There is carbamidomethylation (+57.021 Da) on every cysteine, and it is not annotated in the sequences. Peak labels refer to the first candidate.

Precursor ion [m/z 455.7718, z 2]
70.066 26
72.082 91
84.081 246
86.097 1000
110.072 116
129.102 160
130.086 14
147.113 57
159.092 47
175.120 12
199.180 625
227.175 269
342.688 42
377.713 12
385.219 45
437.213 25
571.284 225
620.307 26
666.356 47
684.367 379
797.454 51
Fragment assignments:
147.113	y1
385.219	y3
571.284	y5
684.367	y6
342.688	y6^2
797.454	y7
227.175	b2
129.102	y1-18
130.086	y1-17
666.356	y6-18
199.180	a2
437.213	int IGEH
84.081	imm. K-17
86.097	imm. L/I
110.072	imm. H
ID: LLIGEHTK - firm, 99%
Elemental formula: C41H71N11O12
Mass error: +0.7 ppm
Intensity explained: 94%
Backbone bonds with an ion: 5 of 7
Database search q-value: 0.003
Taxon: Pseudomonas putida

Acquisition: Sample source (organism): Pseudomonas putida KT2440. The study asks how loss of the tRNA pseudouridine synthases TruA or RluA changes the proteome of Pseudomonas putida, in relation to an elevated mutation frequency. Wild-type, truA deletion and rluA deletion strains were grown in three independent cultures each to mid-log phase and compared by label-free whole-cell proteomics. Proteolysis: trypsin. Instrument | LTQ Orbitrap XL.